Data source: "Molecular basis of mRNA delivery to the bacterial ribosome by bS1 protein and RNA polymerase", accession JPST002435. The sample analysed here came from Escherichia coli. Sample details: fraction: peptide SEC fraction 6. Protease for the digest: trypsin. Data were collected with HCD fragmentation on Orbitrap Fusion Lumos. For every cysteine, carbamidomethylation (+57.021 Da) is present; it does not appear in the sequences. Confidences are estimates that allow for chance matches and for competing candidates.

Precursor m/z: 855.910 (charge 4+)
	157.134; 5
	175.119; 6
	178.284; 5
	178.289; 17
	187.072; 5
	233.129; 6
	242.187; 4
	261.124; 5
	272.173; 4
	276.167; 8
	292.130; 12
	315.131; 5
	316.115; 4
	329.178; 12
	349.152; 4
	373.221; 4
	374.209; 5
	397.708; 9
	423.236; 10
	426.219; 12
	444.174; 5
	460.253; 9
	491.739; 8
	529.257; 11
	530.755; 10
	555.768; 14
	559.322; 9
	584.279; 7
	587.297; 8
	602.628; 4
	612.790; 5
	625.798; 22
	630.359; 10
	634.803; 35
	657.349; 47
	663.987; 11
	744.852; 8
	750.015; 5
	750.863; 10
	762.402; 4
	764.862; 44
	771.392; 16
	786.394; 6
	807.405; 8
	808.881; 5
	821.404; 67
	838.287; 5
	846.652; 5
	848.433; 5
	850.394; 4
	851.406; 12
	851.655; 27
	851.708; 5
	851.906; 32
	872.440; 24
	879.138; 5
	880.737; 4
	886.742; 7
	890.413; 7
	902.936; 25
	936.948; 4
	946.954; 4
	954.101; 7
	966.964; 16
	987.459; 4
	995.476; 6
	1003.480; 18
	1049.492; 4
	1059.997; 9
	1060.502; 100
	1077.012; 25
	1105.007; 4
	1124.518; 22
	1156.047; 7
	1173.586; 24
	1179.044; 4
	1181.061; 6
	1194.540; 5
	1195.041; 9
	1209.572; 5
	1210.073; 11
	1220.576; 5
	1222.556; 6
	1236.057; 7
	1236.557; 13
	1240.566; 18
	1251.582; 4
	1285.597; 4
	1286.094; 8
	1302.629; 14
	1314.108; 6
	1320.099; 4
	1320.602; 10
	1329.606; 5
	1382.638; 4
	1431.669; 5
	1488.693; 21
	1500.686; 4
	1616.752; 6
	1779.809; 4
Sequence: none found